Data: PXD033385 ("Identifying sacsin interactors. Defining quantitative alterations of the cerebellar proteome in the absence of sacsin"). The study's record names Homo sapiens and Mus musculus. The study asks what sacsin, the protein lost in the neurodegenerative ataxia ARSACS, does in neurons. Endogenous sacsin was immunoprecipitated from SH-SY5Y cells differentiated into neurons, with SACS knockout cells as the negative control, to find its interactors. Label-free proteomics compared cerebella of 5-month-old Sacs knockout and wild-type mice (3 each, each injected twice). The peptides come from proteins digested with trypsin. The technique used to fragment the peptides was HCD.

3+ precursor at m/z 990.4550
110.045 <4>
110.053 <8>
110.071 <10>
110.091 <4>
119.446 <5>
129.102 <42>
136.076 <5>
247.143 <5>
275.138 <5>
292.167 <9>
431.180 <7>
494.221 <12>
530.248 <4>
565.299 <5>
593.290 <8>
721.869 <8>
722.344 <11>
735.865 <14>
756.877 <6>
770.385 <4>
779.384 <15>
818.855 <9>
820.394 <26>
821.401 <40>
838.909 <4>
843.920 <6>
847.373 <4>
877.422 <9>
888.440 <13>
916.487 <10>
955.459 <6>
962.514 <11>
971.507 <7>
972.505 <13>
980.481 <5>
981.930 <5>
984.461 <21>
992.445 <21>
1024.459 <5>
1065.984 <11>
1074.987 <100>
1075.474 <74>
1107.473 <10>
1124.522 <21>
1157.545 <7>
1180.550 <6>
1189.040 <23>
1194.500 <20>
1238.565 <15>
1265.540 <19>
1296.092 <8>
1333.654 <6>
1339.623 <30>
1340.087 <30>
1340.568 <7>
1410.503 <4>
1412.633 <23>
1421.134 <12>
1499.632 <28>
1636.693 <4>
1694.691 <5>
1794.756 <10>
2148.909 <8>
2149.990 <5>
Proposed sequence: KYSDVEVPASVTGHSFASDGDSGTCSPLR (confidence 99%)
Mods: none
Chemical formula: C125H193N35O47S
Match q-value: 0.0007
Protein: Alpha-adducin (Add1, Q9QYC0)
Location: 406-434
Species: Mus musculus
Measured neutral mass: 2968.343 Da
Order not shown by the fragments: P8-V11, G20-D21, S22-R29
Fragment ions: 1074.987 [y22²⁺] | 1075.474 [b21²⁺] | 821.401 [b7] | 1339.623 [y27²⁺] | 1499.632 [y15] | 820.394 [y8] | 1189.040 [y24²⁺] | 1412.633 [y14] | 1124.522 [y23²⁺] | 984.461 [precursor-H2O³⁺] | 992.445 [y10] | 1194.500 [y12] | 1265.540 [y13] | 1238.565 [y25²⁺] | 779.384 [b15²⁺] | 735.865 [b14²⁺] | 888.440 [b17²⁺] | 1421.134 [y28²⁺] | 494.221 [b4] | 722.344 [b6] | 1065.984 [y22-H2O²⁺] | 110.071 [imm(H)] | 1794.756 [y18] | 1107.473 [y11] | 818.855 [y16²⁺] | 292.167 [b2] | 593.290 [b5] | 1296.092 [y26²⁺] | 431.180 [int SDVE] | 1333.654 [b13] | 843.920 [b16-H2O²⁺] | 1180.550 [y24-NH3²⁺] | 275.138 [b2-NH3] | 981.930 [y20-H2O²⁺] | 565.299 [a5] | 136.076 [imm(Y)] | 2149.990 [b21] | 847.373 [y17²⁺] | 1636.693 [y16] | 530.248 [b10-NH3²⁺] | 770.385 [b15-H2O²⁺]